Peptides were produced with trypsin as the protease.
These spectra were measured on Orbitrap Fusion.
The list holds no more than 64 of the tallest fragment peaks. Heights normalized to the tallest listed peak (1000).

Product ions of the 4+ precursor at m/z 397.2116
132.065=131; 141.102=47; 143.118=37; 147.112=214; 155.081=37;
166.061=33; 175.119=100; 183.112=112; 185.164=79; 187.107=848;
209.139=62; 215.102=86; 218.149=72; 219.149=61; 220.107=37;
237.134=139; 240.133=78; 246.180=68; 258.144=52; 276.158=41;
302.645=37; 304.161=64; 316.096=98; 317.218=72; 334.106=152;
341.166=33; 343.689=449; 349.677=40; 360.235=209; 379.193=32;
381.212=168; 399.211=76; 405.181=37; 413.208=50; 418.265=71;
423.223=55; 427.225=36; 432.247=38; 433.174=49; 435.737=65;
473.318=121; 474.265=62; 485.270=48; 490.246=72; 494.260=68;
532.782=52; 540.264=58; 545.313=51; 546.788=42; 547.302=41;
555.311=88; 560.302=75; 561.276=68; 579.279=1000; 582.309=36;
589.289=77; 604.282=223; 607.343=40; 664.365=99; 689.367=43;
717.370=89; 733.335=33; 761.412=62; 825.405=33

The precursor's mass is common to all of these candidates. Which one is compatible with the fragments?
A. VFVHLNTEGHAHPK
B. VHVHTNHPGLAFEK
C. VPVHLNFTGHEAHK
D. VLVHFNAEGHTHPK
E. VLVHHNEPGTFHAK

Answer: B
How many b and y ions match? 1 for A, 14 for B, 1 for C, 1 for D and 2 for E.

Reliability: 0.99
What each peak is:
y(1) 147.112
y(2) 276.158
y(3) 423.223
y(4) 494.260
y(5) 607.343
y(6) 664.365
y(7) 761.412
y(7) 2+ 381.212
b(2) 237.134
b(7) 825.405
b(7) 2+ 413.208
b(9) 2+ 490.246
b(10) 2+ 546.788
b(11) 2+ 582.309
y(2)-H2O 258.144
a(2) 209.139